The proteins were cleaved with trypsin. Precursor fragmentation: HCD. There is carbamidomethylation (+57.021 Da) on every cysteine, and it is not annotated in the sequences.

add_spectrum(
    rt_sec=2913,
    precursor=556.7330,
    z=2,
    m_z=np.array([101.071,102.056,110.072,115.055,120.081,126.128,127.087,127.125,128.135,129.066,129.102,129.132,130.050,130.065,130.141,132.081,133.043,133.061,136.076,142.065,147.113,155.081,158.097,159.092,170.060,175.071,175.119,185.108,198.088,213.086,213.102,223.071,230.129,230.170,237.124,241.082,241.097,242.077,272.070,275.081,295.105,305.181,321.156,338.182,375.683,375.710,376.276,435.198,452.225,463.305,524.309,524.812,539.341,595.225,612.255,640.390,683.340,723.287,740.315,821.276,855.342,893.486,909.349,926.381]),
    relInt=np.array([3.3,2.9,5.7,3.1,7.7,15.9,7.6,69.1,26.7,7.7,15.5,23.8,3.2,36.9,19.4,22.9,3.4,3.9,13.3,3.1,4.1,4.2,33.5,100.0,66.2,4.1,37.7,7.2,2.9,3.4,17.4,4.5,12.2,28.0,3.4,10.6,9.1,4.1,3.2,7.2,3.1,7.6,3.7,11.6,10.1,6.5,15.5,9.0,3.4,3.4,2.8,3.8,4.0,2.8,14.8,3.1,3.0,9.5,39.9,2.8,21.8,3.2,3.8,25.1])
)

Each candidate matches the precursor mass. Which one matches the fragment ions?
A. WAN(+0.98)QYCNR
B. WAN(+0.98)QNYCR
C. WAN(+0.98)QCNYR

Pick C, WAN(+0.98)QCNYR.

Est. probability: 0.99
Peak assignments: 101.071 is Q immonium; 133.043 is C(cam) immonium; 136.076 is Y immonium; 159.092 is W immonium; 175.119 is y1; 230.129 is a2; 321.156 is y2-NH3; 338.182 is y2; 435.198 is y3-NH3; 452.225 is y3; 595.225 is y4-NH3; 612.255 is y4; 723.287 is y5-NH3; 740.315 is y5; 855.342 is y6; 909.349 is y7-NH3; 926.381 is y7